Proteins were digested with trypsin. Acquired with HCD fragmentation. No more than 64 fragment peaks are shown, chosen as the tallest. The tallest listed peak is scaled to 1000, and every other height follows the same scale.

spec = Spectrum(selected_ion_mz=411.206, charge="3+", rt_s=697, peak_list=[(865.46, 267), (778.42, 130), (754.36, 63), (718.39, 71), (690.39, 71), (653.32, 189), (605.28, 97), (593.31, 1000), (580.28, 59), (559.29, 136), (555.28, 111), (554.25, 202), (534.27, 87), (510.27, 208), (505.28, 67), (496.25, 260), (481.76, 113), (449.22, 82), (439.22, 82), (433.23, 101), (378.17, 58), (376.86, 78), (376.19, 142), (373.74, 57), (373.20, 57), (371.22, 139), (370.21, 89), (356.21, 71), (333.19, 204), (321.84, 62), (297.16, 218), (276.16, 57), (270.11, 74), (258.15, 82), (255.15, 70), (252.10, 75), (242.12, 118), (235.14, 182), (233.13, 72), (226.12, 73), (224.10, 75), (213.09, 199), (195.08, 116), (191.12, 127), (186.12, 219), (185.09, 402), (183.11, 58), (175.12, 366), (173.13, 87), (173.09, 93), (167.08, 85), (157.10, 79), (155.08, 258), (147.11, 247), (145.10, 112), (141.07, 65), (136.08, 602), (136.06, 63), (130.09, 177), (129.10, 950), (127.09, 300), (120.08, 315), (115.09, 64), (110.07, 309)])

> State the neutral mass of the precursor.
In daltons, 1230.596, from (m/z − 1.00728) × 3.

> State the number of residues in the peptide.
12 residues long.

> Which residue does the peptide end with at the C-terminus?
Arginine, symbol R.

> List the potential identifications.
DPGPSGKPYSAR
Probability correct: 99%

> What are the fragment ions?
175.12 -> y1, 333.19 -> y3, 496.25 -> y4, 593.31 -> y5, 297.16 -> y5(2+), 778.42 -> y7, 865.46 -> y8, 433.23 -> y8(2+), 481.76 -> y9(2+), 510.27 -> y10(2+), 213.09 -> b2, 270.11 -> b3, 195.08 -> b2-H2O, 252.10 -> b3-H2O, 185.09 -> a2, 242.12 -> a3, 127.09 -> internal PG-CO, 155.08 -> internal PG, 186.12 -> internal GK, 370.21 -> internal PSGK, 136.08 -> imm(Y)

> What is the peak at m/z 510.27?
For m/z 510.27, the assignment is y10(2+): the last 10 residues (GPSGKPYSAR), charge 2+.

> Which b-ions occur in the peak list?
b2 and b3.